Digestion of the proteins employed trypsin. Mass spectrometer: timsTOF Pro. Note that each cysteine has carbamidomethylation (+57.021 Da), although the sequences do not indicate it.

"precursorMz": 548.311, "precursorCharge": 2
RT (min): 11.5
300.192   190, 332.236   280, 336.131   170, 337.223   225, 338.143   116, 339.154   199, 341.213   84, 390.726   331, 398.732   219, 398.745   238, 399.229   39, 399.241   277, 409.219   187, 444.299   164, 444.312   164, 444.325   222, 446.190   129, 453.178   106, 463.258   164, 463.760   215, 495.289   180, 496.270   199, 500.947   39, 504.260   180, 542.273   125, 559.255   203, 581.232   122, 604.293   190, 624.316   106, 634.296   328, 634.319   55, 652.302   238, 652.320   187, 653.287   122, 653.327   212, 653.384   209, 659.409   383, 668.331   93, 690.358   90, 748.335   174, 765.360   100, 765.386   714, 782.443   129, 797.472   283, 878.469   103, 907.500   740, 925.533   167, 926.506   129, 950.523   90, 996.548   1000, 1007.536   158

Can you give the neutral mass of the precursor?
Using (m/z − 1.00728) × 2, the mass is 1094.607 Da.

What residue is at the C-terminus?
Lysine, symbol K.

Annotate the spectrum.
444.312 is y4 | 659.409 is y6 | 398.732 is y7 2+ | 463.258 is y8 2+ | 996.548 is y9 | 652.302 is b6 | 765.386 is b7 | 878.469 is b8 | 907.500 is y8-H2O | 634.296 is b6-H2O | 338.143 is int AEH

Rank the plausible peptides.
#1 VAEHSQIIAK | 0.99

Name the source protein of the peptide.
L-arabinose isomerase (araA, A5FKW3), residues 27 to 36.

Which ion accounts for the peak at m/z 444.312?
At m/z 444.312 the ion is y4, which denotes the last 4 residues (IIAK), charge 1+.